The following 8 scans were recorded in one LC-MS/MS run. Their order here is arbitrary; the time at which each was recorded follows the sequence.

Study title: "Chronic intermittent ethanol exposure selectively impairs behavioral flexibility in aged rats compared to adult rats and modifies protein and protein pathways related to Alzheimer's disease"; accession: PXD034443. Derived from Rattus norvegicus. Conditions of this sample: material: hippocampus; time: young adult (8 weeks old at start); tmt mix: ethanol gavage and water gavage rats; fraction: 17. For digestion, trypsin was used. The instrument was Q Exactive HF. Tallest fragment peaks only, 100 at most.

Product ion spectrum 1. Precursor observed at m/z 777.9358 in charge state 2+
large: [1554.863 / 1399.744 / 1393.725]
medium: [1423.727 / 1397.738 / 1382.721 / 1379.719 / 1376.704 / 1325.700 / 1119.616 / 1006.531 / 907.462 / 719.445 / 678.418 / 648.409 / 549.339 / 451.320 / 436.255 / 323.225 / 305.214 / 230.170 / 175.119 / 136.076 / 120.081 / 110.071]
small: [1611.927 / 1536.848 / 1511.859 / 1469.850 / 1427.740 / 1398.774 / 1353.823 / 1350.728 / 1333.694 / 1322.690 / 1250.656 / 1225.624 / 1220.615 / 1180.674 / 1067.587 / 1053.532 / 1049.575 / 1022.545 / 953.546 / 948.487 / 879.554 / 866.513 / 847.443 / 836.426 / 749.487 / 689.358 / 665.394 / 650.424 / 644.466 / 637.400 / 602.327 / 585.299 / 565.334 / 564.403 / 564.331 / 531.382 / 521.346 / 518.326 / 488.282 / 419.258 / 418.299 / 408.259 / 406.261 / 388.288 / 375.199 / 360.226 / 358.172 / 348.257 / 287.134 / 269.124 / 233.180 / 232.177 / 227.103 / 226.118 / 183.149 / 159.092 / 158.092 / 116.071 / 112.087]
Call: [TMTpro]-MIVAFSNLAER [99%]
What each peak is: 112.087 imm R-NH3, 120.081 imm F, 158.092 y1-NH3, 175.119 y1, 287.134 y2-NH3, 305.214 whole tag, 358.172 y3-NH3, 375.199 y3, 408.259 a1, 436.255 b1, 488.282 y4, 521.346 a2, 549.339 b2, 585.299 y5-NH3, 602.327 y5, 648.409 b3, 689.358 y6, 719.445 b4, 836.426 y7, 866.513 b5, 907.462 y8, 953.546 b6, 1006.531 y9, 1049.575 b7-H2O, 1067.587 b7, 1119.616 y10, 1180.674 b8, 1554.863 precursor
Eluted at 82.2 min

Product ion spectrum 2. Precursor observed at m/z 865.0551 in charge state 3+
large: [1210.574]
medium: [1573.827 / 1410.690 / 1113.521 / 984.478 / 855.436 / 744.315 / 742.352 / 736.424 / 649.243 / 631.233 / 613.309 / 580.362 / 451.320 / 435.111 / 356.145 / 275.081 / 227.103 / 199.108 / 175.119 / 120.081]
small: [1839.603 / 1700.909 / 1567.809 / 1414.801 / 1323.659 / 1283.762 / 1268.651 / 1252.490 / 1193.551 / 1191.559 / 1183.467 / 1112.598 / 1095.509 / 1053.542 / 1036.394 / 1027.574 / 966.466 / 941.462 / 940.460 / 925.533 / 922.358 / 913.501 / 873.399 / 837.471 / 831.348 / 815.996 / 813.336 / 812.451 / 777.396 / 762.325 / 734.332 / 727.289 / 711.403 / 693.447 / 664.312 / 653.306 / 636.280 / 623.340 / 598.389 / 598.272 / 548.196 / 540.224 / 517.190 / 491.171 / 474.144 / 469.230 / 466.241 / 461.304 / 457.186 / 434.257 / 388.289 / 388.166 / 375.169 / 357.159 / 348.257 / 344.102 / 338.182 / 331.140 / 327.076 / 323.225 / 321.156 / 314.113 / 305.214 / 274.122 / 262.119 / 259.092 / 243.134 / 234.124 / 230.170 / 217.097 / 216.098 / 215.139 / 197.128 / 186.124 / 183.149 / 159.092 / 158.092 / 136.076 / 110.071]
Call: NC[Carbamidomethyl]C[Carbamidomethyl]LTLC[Carbamidomethyl]NFSIPEELEFQYR [99%]
What each peak is: 120.081 imm F, 136.076 imm Y, 158.092 y1-NH3, 175.119 y1, 197.128 internal LT-H2O, 199.108 internal PE-CO, 215.139 internal LT, 227.103 internal PE, 234.124 internal NF-CO, 243.134 internal EL, 259.092 internal EE, 262.119 internal NF, 274.122 internal C[Carbamidomethyl]L, 275.081 b2, 321.156 y2-NH3, 338.182 y2, 356.145 internal PEE, 357.159 internal C[Carbamidomethyl]LT-H2O, 375.169 internal C[Carbamidomethyl]LT, 388.166 internal LC[Carbamidomethyl]N, 435.111 b3, 466.241 y3, 469.230 internal IPEE, 548.196 b4, 598.272 internal PEELE, 613.309 y4, 631.233 b5-H2O, 649.243 b5, 734.332 a6, 742.352 y5, 744.315 b6-H2O, 762.325 b6, 855.436 y6, 922.358 b7, 966.466 y7-H2O, 984.478 y7, 1036.394 b8, 1095.509 y8-H2O, 1113.521 y8, 1183.467 b9, 1193.551 y9-NH3, 1210.574 y9, 1252.490 b10-H2O, 1323.659 y10, 1410.690 y11
Eluted at 94.0 min

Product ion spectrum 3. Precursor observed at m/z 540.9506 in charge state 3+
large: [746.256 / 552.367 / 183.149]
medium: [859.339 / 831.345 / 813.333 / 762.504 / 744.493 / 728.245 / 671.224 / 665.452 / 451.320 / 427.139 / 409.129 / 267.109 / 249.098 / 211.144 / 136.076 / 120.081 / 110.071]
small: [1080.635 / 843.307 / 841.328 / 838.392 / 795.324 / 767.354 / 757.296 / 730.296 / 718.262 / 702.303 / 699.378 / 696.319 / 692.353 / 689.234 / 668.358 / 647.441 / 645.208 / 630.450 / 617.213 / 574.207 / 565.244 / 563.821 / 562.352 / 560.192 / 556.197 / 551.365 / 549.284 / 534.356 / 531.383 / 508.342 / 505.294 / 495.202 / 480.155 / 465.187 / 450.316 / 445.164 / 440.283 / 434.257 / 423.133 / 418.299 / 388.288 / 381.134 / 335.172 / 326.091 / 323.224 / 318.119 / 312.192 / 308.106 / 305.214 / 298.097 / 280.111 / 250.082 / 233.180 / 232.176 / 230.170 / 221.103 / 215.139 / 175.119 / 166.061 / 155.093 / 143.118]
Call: EHC[Carbamidomethyl]FDGIPITK[TMTpro] [99%]
What each peak is: 110.071 imm H, 120.081 imm F, 183.149 internal IP-CO, 211.144 internal IP, 215.139 internal IT, 249.098 b2-H2O, 267.109 b2, 280.111 internal C[Carbamidomethyl]F-CO, 298.097 internal HC[Carbamidomethyl], 305.214 whole tag, 308.106 internal C[Carbamidomethyl]F, 312.192 internal PIT, 409.129 b3-H2O, 423.133 internal C[Carbamidomethyl]FD, 427.139 b3, 445.164 internal HC[Carbamidomethyl]F, 451.320 y1, 480.155 internal C[Carbamidomethyl]FDG, 534.356 y2-H2O, 552.367 y2, 556.197 b4-H2O, 560.192 internal HC[Carbamidomethyl]FD, 574.207 b4, 647.441 y3-H2O, 665.452 y3, 671.224 b5-H2O, 689.234 b5, 718.262 a6, 728.245 b6-H2O, 744.493 y4-H2O, 746.256 b6, 762.504 y4, 831.345 a7, 841.328 b7-H2O, 859.339 b7
Eluted at 54.0 min

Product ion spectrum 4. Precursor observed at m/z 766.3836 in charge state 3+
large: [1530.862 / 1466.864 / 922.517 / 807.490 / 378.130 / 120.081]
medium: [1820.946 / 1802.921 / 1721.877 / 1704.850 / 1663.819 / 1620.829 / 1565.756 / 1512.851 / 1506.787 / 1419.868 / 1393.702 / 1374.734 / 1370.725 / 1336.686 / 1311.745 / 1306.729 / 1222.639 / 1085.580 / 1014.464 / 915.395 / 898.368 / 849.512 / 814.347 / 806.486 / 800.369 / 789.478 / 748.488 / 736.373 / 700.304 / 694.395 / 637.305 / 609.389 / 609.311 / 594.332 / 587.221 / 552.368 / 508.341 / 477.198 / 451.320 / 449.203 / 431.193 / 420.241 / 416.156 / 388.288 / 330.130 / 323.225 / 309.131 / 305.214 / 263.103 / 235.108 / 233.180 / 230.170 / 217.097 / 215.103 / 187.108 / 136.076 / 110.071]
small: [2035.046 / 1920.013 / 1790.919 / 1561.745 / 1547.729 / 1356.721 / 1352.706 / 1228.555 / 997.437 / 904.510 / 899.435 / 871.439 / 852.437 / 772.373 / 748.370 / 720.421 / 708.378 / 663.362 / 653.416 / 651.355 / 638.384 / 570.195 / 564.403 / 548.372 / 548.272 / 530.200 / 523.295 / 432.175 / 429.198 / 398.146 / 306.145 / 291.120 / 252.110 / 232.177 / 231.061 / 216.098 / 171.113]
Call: FDDVVTNLGNHYDPTTGK[TMTpro] [99%]
What each peak is: 110.071 imm H, 120.081 imm F, 136.076 imm Y, 171.113 internal LG, 187.108 internal DV-CO, 215.103 internal DV, 216.098 internal TN, 231.061 internal DD, 235.108 a2, 252.110 internal NH, 263.103 b2, 305.214 whole tag, 309.131 internal GNH, 330.130 internal DDV, 378.130 b3, 416.156 internal HYD, 429.198 internal DDVV, 449.203 a4, 451.320 y1, 477.198 b4, 508.341 y2, 530.200 internal NHYD, 609.389 y3, 789.478 y5-H2O, 807.490 y5, 852.437 y13-H2O²⁺, 904.510 y6-H2O, 915.395 b17-NH3²⁺, 922.517 y6, 1085.580 y7, 1222.639 y8, 1336.686 y9, 1393.702 y10, 1506.787 y11, 1620.829 y12, 1704.850 y13-NH3, 1721.877 y13, 1802.921 y14-H2O, 1820.946 y14, 1920.013 y15, 2035.046 y16
Eluted at 57.4 min

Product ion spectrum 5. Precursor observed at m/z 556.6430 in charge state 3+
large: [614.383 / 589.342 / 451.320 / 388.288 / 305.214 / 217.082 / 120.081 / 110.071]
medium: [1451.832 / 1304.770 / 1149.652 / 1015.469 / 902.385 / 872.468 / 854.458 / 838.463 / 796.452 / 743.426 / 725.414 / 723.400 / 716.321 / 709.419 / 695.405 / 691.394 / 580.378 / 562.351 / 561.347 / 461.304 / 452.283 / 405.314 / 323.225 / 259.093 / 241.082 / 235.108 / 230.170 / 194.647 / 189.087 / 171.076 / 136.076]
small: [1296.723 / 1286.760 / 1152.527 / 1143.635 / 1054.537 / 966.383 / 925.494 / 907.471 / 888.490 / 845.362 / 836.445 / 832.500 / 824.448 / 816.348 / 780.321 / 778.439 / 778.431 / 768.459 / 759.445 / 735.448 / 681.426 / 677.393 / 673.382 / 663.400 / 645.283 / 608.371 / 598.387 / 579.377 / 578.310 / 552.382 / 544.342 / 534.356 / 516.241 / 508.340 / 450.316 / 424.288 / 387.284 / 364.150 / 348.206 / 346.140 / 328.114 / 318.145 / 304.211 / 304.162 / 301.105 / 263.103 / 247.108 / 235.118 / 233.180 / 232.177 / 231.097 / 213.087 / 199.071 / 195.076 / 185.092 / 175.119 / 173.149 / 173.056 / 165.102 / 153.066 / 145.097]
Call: TDFK[TMTpro]EEYK[TMTpro] [99%]
What each peak is: 120.081 imm F, 136.076 imm Y, 189.087 a2, 199.071 b2-H2O, 217.082 b2, 231.097 internal EE-CO, 235.108 internal DF-CO, 241.082 internal EE-H2O, 259.093 internal EE, 263.103 internal DF, 305.214 whole tag, 346.140 b3-H2O, 364.150 b3, 451.320 y1, 534.356 internal K[TMTpro]E-CO, 544.342 internal K[TMTpro]E-H2O, 552.382 internal FK[TMTpro]-CO, 562.351 internal K[TMTpro]E, 580.378 internal FK[TMTpro], 614.383 y2, 673.382 internal K[TMTpro]EE-H2O, 691.394 internal K[TMTpro]EE, 695.405 internal DFK[TMTpro], 709.419 internal FK[TMTpro]E, 725.414 y3-H2O, 743.426 y3, 768.459 a4, 778.439 b4-H2O, 796.452 b4, 824.448 internal DFK[TMTpro]E, 838.463 internal FK[TMTpro]EE, 854.458 y4-H2O, 872.468 y4, 925.494 b5, 1054.537 b6, 1286.760 y5-H2O, 1304.770 y5, 1451.832 y6
Eluted at 38.4 min

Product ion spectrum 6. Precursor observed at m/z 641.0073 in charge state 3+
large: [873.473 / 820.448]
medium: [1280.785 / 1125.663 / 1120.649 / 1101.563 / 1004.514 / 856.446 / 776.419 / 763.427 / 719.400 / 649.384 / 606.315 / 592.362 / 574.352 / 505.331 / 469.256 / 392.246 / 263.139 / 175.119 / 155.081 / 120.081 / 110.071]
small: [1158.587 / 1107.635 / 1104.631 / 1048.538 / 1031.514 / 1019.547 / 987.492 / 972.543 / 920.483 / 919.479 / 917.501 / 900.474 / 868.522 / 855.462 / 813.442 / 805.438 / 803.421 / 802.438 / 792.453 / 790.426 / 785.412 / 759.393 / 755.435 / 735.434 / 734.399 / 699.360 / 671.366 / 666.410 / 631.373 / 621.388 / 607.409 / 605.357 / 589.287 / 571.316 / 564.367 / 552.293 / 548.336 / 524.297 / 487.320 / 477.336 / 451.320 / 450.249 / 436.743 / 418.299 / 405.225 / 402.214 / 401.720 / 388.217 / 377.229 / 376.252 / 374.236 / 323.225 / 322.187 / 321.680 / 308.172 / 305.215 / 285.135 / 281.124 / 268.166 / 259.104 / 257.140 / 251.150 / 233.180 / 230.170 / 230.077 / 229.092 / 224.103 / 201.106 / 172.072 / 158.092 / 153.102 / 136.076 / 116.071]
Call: [TMTpro]-SLSGNGPMPGLHFFR [99%]
What each peak is: 110.071 imm H, 120.081 imm F, 155.081 internal GP, 158.092 y1-NH3, 172.072 internal GN, 175.119 y1, 229.092 internal GNG, 251.150 internal LH, 257.140 internal HF-CO, 259.104 internal SGN, 268.166 internal PGL, 285.135 internal HF, 305.215 whole tag, 308.172 internal GLH, 322.187 y2, 392.246 b1, 405.225 internal PGLH, 469.256 y3, 477.336 a2, 487.320 b2-H2O, 505.331 b2, 552.293 internal PGLHF, 564.367 a3, 574.352 b3-H2O, 589.287 y4-NH3, 592.362 b3, 606.315 y4, 621.388 a4, 631.373 b4-H2O, 649.384 b4, 699.360 internal PGLHFF, 719.400 y5, 735.434 a5, 759.393 y6-NH3, 763.427 b5, 776.419 y6, 792.453 a6, 802.438 b6-H2O, 803.421 b6-NH3, 820.448 b6, 856.446 y7-NH3, 873.473 y7, 900.474 b7-NH3, 917.501 b7, 987.492 y8-NH3, 1004.514 y8, 1031.514 b8-NH3, 1048.538 b8, 1101.563 y9, 1158.587 y10
Eluted at 70.2 min

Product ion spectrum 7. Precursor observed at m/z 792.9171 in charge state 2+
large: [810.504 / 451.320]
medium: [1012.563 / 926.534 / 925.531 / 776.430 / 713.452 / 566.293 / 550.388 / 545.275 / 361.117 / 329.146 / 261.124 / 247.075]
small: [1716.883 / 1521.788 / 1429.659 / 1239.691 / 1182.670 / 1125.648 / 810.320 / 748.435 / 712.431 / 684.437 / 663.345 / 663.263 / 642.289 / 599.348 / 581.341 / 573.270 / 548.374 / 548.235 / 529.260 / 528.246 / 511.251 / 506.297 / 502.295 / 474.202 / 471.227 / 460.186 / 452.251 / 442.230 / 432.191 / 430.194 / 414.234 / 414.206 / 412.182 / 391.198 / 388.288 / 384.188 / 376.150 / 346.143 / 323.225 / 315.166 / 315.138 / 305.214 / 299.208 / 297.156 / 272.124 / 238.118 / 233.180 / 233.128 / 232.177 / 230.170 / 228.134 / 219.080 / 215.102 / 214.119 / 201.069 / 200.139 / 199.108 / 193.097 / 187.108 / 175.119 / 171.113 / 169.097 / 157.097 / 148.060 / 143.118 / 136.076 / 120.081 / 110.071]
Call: MDVGGLSDPYVK[TMTpro] [99%]
What each peak is: 136.076 imm Y, 143.118 internal GL-CO, 157.097 internal VG, 171.113 internal GL, 187.108 internal DV-CO, 214.119 internal VGG, 215.102 internal DV, 219.080 a2, 228.134 internal GGL, 233.128 internal PY-CO, 247.075 b2, 261.124 internal PY, 272.124 internal DVG, 305.214 whole tag, 315.166 internal GGLS, 329.146 internal DVGG, 346.143 b3, 376.150 internal DPY, 432.191 a5, 451.320 y1, 460.186 b5, 545.275 a6, 550.388 y2, 573.270 b6, 642.289 b7-H2O, 713.452 y3, 810.504 y4, 925.531 y5, 1012.563 y6, 1125.648 y7, 1182.670 y8, 1239.691 y9
Eluted at 64.1 min

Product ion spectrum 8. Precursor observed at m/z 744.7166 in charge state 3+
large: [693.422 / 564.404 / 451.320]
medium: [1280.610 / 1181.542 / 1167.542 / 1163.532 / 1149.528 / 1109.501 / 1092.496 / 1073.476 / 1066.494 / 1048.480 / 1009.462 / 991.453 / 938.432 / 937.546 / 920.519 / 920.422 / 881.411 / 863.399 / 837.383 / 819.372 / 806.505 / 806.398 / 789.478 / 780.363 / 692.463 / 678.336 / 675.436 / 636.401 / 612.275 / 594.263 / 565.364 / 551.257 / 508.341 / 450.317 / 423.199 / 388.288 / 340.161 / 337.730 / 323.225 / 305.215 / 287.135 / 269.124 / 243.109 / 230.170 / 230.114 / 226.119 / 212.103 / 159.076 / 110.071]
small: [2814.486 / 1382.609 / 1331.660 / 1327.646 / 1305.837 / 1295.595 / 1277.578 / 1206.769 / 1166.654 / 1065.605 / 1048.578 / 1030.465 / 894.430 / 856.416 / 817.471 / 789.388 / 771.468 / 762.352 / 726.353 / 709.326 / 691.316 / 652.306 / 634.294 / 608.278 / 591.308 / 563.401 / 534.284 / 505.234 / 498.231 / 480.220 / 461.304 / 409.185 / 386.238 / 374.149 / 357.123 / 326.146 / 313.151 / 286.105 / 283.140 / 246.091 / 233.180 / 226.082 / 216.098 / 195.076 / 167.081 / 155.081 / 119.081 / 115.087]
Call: ASAGPGGGGPQTQTQMNQLK[TMTpro] [99%]
What each peak is: 155.081 internal GP, 159.076 b2, 212.103 b3-H2O, 216.098 internal SAG, 226.119 internal PQ, 230.114 b3, 243.109 internal NQ, 246.091 internal MN, 269.124 b4-H2O, 283.140 internal GPQ, 287.135 b4, 305.215 whole tag, 313.151 internal SAGP, 326.146 internal PGGGG, 340.161 internal GGPQ, 374.149 internal QMN, 423.199 b6-H2O, 451.320 y1, 480.220 b7-H2O, 498.231 b7, 564.404 y2, 594.263 b9-H2O, 612.275 b9, 675.436 y3-NH3, 691.316 b10-H2O, 692.463 y3, 709.326 b10, 789.478 y4-NH3, 806.505 y4, 819.372 b11-H2O, 837.383 b11, 920.422 b12-H2O, 920.519 y5-NH3, 937.546 y5, 938.432 b12, 1048.480 b13-H2O, 1048.578 y6-NH3, 1065.605 y6, 1066.494 b13, 1149.528 b14-H2O, 1166.654 y7, 1167.542 b14, 1277.578 b15-H2O, 1295.595 b15
Eluted at 40.7 min